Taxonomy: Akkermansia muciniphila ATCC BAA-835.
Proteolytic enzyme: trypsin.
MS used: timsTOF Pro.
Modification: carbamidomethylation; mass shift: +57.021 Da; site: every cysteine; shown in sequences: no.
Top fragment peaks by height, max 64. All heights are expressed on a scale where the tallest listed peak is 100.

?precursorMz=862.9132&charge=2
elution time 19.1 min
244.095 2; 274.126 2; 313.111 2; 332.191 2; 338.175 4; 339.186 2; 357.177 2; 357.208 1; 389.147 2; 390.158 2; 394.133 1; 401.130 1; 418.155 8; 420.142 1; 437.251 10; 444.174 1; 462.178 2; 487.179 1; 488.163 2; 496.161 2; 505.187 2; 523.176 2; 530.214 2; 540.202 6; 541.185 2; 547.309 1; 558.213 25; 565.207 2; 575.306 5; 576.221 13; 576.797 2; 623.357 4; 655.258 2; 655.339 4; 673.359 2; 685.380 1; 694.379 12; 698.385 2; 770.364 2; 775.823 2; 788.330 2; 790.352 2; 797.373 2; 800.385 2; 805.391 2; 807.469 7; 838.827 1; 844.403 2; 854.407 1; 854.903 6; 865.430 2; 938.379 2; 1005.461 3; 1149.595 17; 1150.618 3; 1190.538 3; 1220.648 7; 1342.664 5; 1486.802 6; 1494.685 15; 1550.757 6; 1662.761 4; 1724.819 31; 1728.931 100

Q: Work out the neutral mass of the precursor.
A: 1723.812 Da, where the mass equals 2 times (m/z − 1.00728).

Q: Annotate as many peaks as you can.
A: y3 +VYR (437.251) | y5 +SV (623.357) | y6 +A (694.379) | y7 +I (807.469) | y10 +PMN (1149.595) | y10++ (575.306) | y11 +A (1220.648) | y14 +NES (1550.757) | b4 (418.155) | b5 +S (505.187) | b6 +A (576.221) | b4-NH3 (401.130) | b5-H2O (487.179) | b5-NH3 (488.163) | b6-H2O (558.213) | b7-H2O (655.258) | a4 (390.158) | p-NH3++ (854.407) | p (1724.819)

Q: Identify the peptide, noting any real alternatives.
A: SSNESAPMNIASVVYR (0.99)

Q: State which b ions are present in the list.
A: b4, b5 and b6.

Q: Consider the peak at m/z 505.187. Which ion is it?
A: The ion observed at m/z 505.187 is b5. It represents the first 5 residues (SSNES), charge 1+.

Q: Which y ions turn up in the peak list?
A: y3, y5, y6, y7, y10, y11 and y14.

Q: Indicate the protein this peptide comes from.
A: Lipoprotein (Amuc_0360, B2UMZ3), residues 81 to 96.